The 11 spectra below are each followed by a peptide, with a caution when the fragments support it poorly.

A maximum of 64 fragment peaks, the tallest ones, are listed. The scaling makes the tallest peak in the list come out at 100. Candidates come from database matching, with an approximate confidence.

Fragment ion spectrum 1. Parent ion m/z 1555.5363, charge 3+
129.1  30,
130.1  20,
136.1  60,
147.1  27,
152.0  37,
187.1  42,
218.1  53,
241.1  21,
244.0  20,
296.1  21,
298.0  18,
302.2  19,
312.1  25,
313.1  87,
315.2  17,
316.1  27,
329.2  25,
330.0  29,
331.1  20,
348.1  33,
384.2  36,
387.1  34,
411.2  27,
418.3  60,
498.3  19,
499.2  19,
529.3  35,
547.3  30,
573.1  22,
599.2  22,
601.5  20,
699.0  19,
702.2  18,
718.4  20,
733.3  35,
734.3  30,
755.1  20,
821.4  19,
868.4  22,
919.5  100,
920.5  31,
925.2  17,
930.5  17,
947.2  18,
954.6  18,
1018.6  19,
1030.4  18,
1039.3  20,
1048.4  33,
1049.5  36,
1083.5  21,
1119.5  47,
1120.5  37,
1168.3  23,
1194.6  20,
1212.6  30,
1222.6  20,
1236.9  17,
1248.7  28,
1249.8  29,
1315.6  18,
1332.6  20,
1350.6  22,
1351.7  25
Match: no peptide assigned
Precursor neutral mass: 4663.587 Da

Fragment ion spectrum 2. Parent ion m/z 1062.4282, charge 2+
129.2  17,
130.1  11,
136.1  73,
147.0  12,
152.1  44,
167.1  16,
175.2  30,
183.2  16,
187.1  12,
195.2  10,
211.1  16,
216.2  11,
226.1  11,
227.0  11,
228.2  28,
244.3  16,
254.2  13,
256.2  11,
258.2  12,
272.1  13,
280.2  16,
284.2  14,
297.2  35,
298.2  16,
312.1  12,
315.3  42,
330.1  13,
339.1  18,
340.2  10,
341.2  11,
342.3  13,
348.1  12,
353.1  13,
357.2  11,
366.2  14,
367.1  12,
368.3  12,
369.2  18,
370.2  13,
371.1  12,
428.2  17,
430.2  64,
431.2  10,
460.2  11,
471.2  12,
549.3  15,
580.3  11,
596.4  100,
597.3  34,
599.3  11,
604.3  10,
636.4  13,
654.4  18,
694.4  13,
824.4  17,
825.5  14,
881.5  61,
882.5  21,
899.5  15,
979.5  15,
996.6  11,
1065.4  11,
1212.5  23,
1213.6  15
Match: INSVS(+79.97)SQFSDGPMPS(+79.97)PSAR - very low, 35%; or INSVSS(+79.97)QFSDGPMPS(+79.97)PSAR - very low, 30%; or INSVSSQFS(+79.97)DGPMPS(+79.97)PSAR - very low, 25%; or INS(+79.97)VSSQFSDGPMPS(+79.97)PSAR - very low, 10%
The doubt is over which residue is modified.
Organism: Mus musculus
Precursor neutral mass: 2122.842 Da
Explained peaks under the best match: 175.2 = y1 +R, 430.2 = y4 +PSA, 597.3 = y5 +S(+79.97), 694.4 = y6 +P, 979.5 = y9 +GPM, 228.2 = b2 +IN, 315.3 = b3 +S, 580.3 = y5-NH3, 596.4 = y6-H3PO4, 824.4 = y8-H3PO4, 881.5 = y9-H3PO4, 996.6 = y10-H3PO4, 211.1 = b2-NH3, 297.2 = b3-H2O, 431.2 = y4 M+1, 882.5 = y9-H3PO4 M+1

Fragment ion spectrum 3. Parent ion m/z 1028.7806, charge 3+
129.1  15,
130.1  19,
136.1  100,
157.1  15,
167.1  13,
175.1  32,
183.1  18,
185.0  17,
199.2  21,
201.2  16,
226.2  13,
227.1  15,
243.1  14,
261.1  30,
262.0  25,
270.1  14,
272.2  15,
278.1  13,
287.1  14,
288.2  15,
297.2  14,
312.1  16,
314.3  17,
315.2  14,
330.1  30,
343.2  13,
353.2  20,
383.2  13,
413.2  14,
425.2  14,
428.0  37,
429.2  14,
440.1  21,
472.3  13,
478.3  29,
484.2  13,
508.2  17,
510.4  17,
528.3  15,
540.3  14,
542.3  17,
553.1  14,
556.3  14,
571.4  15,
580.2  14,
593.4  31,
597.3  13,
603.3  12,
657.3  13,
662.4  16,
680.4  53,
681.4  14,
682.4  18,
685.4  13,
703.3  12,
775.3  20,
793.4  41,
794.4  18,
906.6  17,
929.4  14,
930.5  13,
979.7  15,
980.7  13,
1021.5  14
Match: unidentified
Precursor neutral mass: 3083.320 Da

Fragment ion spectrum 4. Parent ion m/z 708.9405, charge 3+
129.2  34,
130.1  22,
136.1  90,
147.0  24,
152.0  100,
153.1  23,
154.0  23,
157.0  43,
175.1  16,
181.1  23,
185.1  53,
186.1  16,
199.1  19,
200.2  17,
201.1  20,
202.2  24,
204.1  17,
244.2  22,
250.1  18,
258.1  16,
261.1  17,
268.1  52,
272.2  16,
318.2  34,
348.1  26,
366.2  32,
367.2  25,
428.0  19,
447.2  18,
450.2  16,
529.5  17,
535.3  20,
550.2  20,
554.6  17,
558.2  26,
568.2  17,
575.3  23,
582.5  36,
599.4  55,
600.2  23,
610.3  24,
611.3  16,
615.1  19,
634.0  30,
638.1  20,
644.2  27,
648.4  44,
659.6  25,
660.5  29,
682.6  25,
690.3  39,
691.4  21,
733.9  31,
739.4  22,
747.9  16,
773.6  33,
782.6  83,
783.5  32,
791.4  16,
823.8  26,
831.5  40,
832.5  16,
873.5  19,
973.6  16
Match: SPT(+79.97)PSLS(+79.97)PARNS(+79.97)DQEGGGK - moderate, 75%; or S(+79.97)PTPSLS(+79.97)PARNS(+79.97)DQEGGGK - very low, 20%
The doubt is over which residue is modified.
Organism: Mus musculus
Precursor neutral mass: 2123.800 Da
Explained peaks under the best match: 147.0 = y1 +K, 204.1 = y2 +G, 261.1 = y3 +G, 318.2 = y4 +G, 447.2 = y5 +E, 575.3 = y6 +Q, 690.3 = y7 +D, 648.4 = y12++, 185.1 = b2 +SP, 366.2 = b3 +T(+79.97), 550.2 = b5 +PS, 129.2 = y1-H2O, 244.2 = y3-NH3, 873.5 = y9-H3PO4, 739.4 = y14-H3PO4++, 268.1 = b3-H3PO4, 348.1 = b3-H2O, 157.0 = a2, 599.4 = y12-H3PO4++ or y11++, 691.4 = y7 M+1

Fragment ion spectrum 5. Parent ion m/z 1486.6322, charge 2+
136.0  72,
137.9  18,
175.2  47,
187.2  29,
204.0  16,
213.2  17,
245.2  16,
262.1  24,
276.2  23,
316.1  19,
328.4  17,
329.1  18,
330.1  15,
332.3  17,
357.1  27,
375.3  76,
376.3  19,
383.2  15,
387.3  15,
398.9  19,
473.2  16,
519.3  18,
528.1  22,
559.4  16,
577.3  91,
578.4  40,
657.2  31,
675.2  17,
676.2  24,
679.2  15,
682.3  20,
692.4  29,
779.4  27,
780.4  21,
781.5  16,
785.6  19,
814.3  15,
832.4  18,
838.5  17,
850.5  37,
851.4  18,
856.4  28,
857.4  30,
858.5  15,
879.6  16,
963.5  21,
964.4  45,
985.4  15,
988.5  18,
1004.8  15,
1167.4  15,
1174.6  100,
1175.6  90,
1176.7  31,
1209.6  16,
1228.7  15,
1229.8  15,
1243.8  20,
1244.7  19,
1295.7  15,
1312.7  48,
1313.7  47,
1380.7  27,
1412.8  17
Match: ETEGEEQAQLLHVS(+79.97)S(+79.97)PNLASDSDLSR - very high, 99%
Calculated monoisotopic mass: 2971.2485 Da
Organism: Mus musculus
Precursor neutral mass: 2971.250 Da
Explained peaks: 175.2 = y1 +R, 262.1 = y2 +S, 375.3 = y3 +L, 577.3 = y5 +SD, 692.4 = y6 +D, 779.4 = y7 +S, 850.5 = y8 +A, 963.5 = y9 +L, 1174.6 = y11 +PN, 675.2 = b6, 1228.7 = b11, 245.2 = y2-NH3, 559.4 = y5-H2O, 832.4 = y8-H2O, 1229.8 = y22-H3PO4++, 213.2 = b2-H2O, 528.1 = b5-H2O, 657.2 = b6-H2O, 856.4 = b8-H2O, 857.4 = b8-NH3, 985.4 = b9-NH3, 332.3 = a3, 376.3 = y3 M+1, 578.4 = y5 M+1, 851.4 = y8 M+1, 858.5 = b8-NH3 M+1, 1175.6 = y11 M+1

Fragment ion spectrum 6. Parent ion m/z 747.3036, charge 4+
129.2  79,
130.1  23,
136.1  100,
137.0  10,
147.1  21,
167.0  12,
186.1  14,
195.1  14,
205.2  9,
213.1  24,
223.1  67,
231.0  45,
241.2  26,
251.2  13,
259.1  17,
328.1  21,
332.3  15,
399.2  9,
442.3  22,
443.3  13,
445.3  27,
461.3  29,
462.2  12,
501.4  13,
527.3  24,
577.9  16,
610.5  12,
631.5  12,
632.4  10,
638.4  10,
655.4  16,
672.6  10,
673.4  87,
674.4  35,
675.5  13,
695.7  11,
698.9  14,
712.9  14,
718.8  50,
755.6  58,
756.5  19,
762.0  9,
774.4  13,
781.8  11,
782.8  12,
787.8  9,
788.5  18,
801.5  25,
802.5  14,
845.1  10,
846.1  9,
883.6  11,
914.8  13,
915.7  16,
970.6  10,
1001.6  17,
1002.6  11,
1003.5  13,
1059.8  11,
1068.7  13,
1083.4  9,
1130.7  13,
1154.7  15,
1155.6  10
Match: EESYES(+79.97)S(+79.97)GEHESLTMESLKPDEGKK - very low, 25%; or EES(+79.97)YESS(+79.97)GEHESLTMESLKPDEGKK - very low, 20%; or EESYES(+79.97)SGEHES(+79.97)LTMESLKPDEGKK - very low, 10%; or EES(+79.97)YES(+79.97)SGEHESLTMESLKPDEGKK - very low, 10%
The doubt is over which residue is modified.
Precursor neutral mass: 2985.185 Da
Explained peaks under the best match: 147.1 = y1 +K, 332.3 = y3 +GK, 461.3 = y4 +E, 673.4 = y6 +PD, 801.5 = y7 +K, 1001.6 = y9 +SL, 501.4 = y9++, 1130.7 = y10 +E, 631.5 = y11++ +M, 259.1 = b2 +EE, 638.4 = b5 +SYE, 712.9 = b11++, 129.2 = y1-H2O, 655.4 = y6-H2O, 328.1 = b3-H2O, 231.0 = a2, 136.1 = imm(Y), 462.2 = y4 M+1, 674.4 = y6 M+1, 802.5 = y7 M+1, 1002.6 = y9 M+1

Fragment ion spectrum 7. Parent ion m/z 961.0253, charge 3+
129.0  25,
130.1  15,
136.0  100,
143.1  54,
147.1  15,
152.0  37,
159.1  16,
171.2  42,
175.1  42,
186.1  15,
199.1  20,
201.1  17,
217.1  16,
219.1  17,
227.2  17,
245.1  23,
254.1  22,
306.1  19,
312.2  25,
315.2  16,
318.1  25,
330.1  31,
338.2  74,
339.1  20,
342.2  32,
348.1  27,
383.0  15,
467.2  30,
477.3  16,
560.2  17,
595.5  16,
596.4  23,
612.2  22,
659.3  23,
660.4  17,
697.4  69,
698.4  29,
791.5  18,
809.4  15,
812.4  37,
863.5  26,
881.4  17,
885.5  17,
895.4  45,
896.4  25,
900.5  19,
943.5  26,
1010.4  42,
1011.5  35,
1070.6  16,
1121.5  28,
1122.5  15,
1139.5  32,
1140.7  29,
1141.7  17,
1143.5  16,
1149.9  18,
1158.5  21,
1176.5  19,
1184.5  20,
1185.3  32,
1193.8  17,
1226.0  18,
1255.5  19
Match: GLM(+15.99)AGGRPEGQYS(+79.97)EDEDT(+79.97)DTEEYR - high, 85%; or GLM(+15.99)AGGRPEGQY(+79.97)SEDEDT(+79.97)DTEEYR - very low, 10%
The doubt is over which residue is modified.
Calculated monoisotopic mass: 2880.0471 Da
Organism: Mus musculus
Precursor neutral mass: 2880.054 Da
Explained peaks under the best match: 175.1 = y1 +R, 338.2 = y2 +Y, 467.2 = y3 +E, 596.4 = y4 +E, 697.4 = y5 +T, 812.4 = y6 +D, 171.2 = b2 +GL, 318.1 = b3 +M(+15.99), 659.3 = b7, 330.1 = b7++, 885.5 = b9 +PE, 1070.6 = b11 +GQ, 1143.5 = b20++, 895.4 = y7-H3PO4, 1010.4 = y8-H3PO4, 1139.5 = y9-H3PO4, 143.1 = a2, 136.0 = imm(Y), 698.4 = y5 M+1, 896.4 = y7-H3PO4 M+1, 1011.5 = y8-H3PO4 M+1

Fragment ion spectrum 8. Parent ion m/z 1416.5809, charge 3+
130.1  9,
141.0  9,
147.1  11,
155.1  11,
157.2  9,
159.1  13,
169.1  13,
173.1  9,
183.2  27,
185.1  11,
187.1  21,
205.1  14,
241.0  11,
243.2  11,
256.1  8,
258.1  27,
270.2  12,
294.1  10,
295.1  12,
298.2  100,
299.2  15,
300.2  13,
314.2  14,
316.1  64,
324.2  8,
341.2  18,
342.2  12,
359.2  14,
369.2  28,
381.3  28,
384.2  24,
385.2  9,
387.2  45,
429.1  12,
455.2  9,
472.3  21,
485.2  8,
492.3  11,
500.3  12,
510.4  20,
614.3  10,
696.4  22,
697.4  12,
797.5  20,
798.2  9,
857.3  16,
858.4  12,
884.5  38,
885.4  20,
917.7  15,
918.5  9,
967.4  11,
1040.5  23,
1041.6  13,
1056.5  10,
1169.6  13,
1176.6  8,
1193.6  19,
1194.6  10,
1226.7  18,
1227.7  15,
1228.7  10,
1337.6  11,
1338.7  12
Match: unknown
Precursor neutral mass: 4246.721 Da

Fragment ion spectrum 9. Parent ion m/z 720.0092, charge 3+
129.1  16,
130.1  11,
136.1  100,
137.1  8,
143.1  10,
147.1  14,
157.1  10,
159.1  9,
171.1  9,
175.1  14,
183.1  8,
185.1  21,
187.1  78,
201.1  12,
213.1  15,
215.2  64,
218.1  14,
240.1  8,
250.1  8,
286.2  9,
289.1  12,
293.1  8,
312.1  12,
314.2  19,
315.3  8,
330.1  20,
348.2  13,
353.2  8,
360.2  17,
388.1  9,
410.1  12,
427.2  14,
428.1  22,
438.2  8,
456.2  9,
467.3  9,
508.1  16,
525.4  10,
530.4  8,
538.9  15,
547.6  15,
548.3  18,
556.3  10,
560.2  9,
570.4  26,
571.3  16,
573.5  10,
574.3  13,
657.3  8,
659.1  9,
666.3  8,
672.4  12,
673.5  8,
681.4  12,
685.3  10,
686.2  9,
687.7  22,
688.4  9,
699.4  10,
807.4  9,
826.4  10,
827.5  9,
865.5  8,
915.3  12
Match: TLVLSSS(+79.97)PTS(+79.97)PTQEPLAAAK - very low, 25%; or TLVLSSSPT(+79.97)S(+79.97)PTQEPLAAAK - very low, 25%; or TLVLSSSPTS(+79.97)PT(+79.97)QEPLAAAK - very low, 15%; or TLVLS(+79.97)SSPTS(+79.97)PTQEPLAAAK - very low, 5%
The doubt is over which residue is modified.
Precursor neutral mass: 2157.006 Da
Explained peaks under the best match: 147.1 = y1 +K, 218.1 = y2 +A, 289.1 = y3 +A, 360.2 = y4 +A, 570.4 = y6 +PL, 699.4 = y7 +E, 827.5 = y8 +Q, 215.2 = b2 +TL, 314.2 = b3 +V, 427.2 = b4 +L, 666.3 = b12++, 129.1 = y1-H2O, 201.1 = y2-NH3, 456.2 = y5-NH3, 657.3 = b12-H2O++, 187.1 = a2, 286.2 = a3, 681.4 = b13-H3PO4++ or y7-H2O

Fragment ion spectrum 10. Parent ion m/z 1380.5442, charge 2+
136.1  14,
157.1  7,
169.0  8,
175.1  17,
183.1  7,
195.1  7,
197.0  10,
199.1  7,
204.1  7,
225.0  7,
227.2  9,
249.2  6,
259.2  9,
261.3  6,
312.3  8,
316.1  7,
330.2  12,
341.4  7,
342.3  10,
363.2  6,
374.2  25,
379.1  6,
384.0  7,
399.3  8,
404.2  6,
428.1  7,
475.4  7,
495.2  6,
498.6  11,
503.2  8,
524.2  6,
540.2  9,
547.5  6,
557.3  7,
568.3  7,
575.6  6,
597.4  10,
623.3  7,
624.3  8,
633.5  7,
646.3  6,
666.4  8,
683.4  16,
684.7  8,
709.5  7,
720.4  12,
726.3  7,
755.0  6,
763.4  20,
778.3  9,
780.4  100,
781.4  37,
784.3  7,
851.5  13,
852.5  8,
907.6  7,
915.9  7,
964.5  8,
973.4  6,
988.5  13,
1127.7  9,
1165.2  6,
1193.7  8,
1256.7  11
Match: WESHGES(+79.97)SS(+79.97)ELDEYLAPPPDAQR - very low, 35%; or WESHGESS(+79.97)S(+79.97)ELDEYLAPPPDAQR - very low, 35%; or WESHGES(+79.97)S(+79.97)SELDEYLAPPPDAQR - very low, 30%
The doubt is over which residue is modified.
Organism: Mus musculus
Precursor neutral mass: 2759.074 Da
Explained peaks under the best match: 175.1 = y1 +R, 374.2 = y3 +AQ, 683.4 = y6 +PPD, 780.4 = y7 +P, 851.5 = y8 +A, 964.5 = y9 +L, 1127.7 = y10 +Y, 1256.7 = y11 +E, 316.1 = b2 +WE, 540.2 = b4 +SH, 597.4 = b5 +G, 726.3 = b6 +E, 157.1 = y1-H2O, 568.3 = y5-H2O, 666.4 = y6-NH3, 763.4 = y7-NH3, 646.3 = b11-H3PO4++, 136.1 = imm(Y), 781.4 = y7 M+1, 852.5 = y8 M+1

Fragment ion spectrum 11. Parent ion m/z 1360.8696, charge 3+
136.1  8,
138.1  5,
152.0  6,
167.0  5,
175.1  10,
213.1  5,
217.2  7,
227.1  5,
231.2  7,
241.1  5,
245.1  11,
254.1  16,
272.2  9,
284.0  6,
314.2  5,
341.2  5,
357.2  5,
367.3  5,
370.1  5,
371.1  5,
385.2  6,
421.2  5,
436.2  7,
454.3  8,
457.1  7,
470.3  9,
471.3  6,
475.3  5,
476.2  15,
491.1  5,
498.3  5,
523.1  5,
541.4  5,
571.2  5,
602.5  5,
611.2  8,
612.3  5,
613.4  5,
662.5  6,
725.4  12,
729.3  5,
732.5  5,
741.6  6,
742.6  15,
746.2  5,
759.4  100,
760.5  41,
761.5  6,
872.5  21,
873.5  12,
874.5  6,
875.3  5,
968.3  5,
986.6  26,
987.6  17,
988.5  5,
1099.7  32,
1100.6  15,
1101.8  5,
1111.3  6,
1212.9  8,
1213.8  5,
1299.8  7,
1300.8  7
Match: not identified
Precursor neutral mass: 4079.587 Da

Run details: Sample organism: Mus musculus. Measurements were performed with Orbitrap Fusion Lumos as the instrument. Fragment tolerance: 0.5 m/z.